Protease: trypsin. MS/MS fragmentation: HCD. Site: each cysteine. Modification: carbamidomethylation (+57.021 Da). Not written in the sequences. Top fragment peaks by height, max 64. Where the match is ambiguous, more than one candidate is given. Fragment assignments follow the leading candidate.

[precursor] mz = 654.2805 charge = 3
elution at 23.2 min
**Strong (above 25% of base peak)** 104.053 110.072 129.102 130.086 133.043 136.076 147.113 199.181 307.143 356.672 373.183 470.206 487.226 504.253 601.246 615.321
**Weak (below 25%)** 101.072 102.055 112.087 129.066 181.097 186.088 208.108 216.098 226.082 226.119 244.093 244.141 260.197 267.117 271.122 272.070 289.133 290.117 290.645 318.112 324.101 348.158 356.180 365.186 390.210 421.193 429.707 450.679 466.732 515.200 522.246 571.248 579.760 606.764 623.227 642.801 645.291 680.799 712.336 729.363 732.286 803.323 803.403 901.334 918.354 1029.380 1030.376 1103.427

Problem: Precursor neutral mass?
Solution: That works out to 1959.820 Da: (m/z − 1.00728) × 3.

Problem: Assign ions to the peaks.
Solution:
- 101.072: imm. Q
- 102.055: imm. E
- 104.053: imm. M
- 112.087: imm. R-NH3
- 129.102: y1-H2O
- 130.086: y1-NH3
- 133.043: imm. C(cam)
- 136.076: imm. Y
- 147.113: y1
- 186.088: internal GQ
- 216.098: internal EN-CO
- 226.082: internal EN-H2O
- 244.093: internal EN
- 244.141: b2
- 289.133: y2-H2O
- 290.117: y2-NH3
- 307.143: y2
- 318.112: internal DAM
- 324.101: internal YC
- 356.180: b6-H2O(2+)
- 356.672: b6-NH3(2+)
- 365.186: b6(2+)
- 373.183: b3
- 421.193: b7-NH3(2+)
- 429.707: b7(2+)
- 450.679: y7-H2O(2+)
- 470.206: y3
- 487.226: b4
- 515.200: y8-NH3(2+)
- 522.246: b9(2+)
- 571.248: b10-NH3(2+)
- 579.760: b10(2+)
- 601.246: y4
- 606.764: b11-NH3(2+)
- 615.321: b5
- 680.799: b12(2+)
- 712.336: b6-NH3
- 729.363: b6
- 732.286: y5
- 803.323: y6
- 918.354: y7
- 1029.380: y8-NH3
- 1103.427: y9

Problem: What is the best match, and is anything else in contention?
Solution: RSENKNEGQDAMMYCK
Probability correct: 0.99
Not ruled out: none found

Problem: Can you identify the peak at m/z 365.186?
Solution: m/z 365.186 corresponds to b6(2+), i.e. the first 6 residues (RSENKN), charge 2+.

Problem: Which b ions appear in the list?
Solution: b2, b3, b4, b5, b6, b7, b9, b10 and b12.

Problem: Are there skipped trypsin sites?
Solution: Cleavage was missed after R1 and K5, for a total of 2.

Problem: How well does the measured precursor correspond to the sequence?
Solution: The error is -2.1 ppm, given a calculated m/z of 654.2818.